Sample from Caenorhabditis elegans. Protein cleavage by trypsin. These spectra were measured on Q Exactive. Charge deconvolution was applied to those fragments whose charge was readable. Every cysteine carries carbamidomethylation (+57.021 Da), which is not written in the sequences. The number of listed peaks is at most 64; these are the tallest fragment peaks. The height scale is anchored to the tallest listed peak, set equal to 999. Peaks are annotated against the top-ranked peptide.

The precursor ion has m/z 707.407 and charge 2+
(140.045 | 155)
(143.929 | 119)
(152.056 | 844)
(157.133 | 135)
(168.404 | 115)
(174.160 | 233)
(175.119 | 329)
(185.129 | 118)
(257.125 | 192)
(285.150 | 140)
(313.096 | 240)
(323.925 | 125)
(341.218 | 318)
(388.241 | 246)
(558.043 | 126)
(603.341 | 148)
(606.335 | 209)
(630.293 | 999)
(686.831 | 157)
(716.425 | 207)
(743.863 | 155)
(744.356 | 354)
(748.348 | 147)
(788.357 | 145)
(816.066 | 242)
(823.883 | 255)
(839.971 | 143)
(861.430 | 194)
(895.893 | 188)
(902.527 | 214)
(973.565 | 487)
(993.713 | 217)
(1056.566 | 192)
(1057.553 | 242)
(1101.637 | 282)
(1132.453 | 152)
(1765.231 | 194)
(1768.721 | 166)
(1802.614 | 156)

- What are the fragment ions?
  175.119 y1 +R | 603.341 y5 | 716.425 y6 +I | 902.527 y8 +SV | 973.565 y9 +A | 1101.637 y10 +Q | 185.129 b2 +AL | 606.335 y11-18^2 | 157.133 a2

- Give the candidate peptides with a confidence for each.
  ALQQASVIISEVR
Match probability: 0.99

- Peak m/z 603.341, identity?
  It is y5 at m/z 603.341: the last 5 residues (ISEVR), charge 1+.